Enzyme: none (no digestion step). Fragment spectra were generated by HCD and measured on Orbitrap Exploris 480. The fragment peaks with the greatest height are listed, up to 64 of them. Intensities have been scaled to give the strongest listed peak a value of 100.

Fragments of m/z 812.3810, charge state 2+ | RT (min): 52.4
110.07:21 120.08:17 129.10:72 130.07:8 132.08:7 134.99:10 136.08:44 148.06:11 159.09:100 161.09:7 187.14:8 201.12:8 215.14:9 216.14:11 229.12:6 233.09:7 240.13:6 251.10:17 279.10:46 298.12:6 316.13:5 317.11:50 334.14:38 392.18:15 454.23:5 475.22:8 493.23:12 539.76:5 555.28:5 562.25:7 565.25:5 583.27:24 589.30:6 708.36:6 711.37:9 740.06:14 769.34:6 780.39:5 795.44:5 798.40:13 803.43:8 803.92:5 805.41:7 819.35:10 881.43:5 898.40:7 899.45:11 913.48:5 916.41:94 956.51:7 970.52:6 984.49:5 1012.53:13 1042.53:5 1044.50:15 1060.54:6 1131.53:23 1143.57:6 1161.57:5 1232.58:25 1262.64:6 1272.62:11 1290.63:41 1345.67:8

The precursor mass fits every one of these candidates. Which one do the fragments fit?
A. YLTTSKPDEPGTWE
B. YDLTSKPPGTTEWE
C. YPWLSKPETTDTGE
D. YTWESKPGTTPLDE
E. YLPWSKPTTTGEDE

Candidate B: YDLTSKPPGTTEWE. A count of matched b and y ions gives 3 for A, 15 for B, 1 for C, 2 for D and 1 for E.

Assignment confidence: 99%
Identified fragments: imm. W (159.09); y8 (916.41); b2 (279.10); imm. Y (136.08); b12 (1290.63); y2 (334.14); y11 (1232.58); internal-PPGTTE (583.27); y10 (1131.53); a2 (251.10); b3 (392.18); y9 (1044.50); b4 (493.23); y1 (148.06); internal-SK (216.14); b12-H2O (1272.62); y7 (819.35); internal-LT (215.14); internal-DL-CO (201.12); internal-LT-CO (187.14); y12 (1345.67); b4-H2O (475.22); y8-H2O (898.40); b7 (805.41); b5-H2O (562.25); b11-H2O (1143.57); internal-DL (229.12); b6 (708.36); y2-H2O (316.13); internal-PPGTT (454.23); b11 (1161.57)